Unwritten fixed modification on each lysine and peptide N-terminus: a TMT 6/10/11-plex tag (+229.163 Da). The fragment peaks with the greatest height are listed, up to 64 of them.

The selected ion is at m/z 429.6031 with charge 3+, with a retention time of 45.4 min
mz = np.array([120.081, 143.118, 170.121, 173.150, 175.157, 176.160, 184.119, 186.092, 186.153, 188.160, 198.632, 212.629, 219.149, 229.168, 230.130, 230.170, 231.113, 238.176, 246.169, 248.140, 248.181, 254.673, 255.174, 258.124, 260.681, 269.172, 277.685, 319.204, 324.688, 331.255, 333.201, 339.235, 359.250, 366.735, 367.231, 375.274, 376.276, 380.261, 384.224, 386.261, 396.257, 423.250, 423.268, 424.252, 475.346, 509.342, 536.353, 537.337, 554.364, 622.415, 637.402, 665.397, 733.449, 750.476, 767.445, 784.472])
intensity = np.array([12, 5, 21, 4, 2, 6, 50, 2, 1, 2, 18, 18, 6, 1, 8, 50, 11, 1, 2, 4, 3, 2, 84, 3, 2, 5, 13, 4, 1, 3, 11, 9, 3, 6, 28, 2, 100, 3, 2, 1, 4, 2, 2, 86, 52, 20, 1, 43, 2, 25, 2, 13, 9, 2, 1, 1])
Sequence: HGIQFVK, 99%
Theoretical neutral mass: 1285.7912 Da | Explained intensity: 71% | Cleavages seen: 6 of 6 | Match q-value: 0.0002 | Source protein: Hulk, isoform F (hlk, E1JGY6) | Taxon: Drosophila melanogaster | Order not fixed by the main ion series: none
Peak assignments: 120.081 immonium F, 184.119 b1 2+, 212.629 b2 2+, 230.170 intact tag, 238.176 y2 2+, 269.172 b3 2+, 324.688 b4-NH3 2+, 333.201 b4 2+, 339.235 a1, 359.250 y1-NH3, 367.231 b1, 376.276 y1, 396.257 a2, 424.252 b2, 475.346 y2, 509.342 a3, 537.337 b3, 622.415 y3, 637.402 a4, 665.397 b4, 733.449 y4-NH3, 750.476 y4

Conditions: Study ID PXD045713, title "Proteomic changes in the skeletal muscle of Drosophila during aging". Sample from Drosophila melanogaster. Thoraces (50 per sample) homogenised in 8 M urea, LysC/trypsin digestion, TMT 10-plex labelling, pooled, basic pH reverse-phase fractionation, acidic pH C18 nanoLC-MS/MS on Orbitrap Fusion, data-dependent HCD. Conditions of this sample: run type: fraction series; strain: w1118; material: thorax (skeletal muscle), male; mixed conditions: age 1 week and 8 weeks; fraction: 5. The peptides result from digestion with trypsin. For these measurements the instrument was Orbitrap Fusion and fragmentation was done by HCD.